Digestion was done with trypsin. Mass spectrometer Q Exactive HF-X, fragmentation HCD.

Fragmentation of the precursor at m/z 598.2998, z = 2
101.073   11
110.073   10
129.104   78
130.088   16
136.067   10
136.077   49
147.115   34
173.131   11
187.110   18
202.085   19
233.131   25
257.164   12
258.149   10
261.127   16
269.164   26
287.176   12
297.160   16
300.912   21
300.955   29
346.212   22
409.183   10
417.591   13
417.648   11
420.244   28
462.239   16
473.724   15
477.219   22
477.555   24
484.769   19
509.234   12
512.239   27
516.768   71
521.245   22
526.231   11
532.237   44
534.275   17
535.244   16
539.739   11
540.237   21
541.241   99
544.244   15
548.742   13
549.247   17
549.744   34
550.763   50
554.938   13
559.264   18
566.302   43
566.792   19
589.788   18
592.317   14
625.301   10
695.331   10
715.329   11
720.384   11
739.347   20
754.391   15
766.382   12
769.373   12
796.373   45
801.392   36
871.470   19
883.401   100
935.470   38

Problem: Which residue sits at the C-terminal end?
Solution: That is lysine (K).

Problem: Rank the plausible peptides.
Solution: YPSQQM(+15.99)VAQK, very strong

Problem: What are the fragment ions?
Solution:
y1-H2O+: 129.104
y9++: 516.768
imm(Y): 136.077
prec-CH4SO++: 566.302
y8+: 935.470
y1+: 147.115
a2+: 233.131
y3+: 346.212
y9-CH4SO++: 484.769
y8-CH4SO+: 871.470
prec-NH3++: 589.788
b2+: 261.127
y1-NH3+: 130.088
y5+: 592.317
y2-H2O+: 257.164
y6+: 720.384
imm(Q): 101.073
y2-NH3+: 258.149
Looks chimeric with: GGSISGGGYGSGGGK, 2+, precursor 599.29. Ions: b3+ 202.085, y6+ 462.239, y7+ 625.301, y9+ 739.347, y10+ 796.373, y11+ 883.401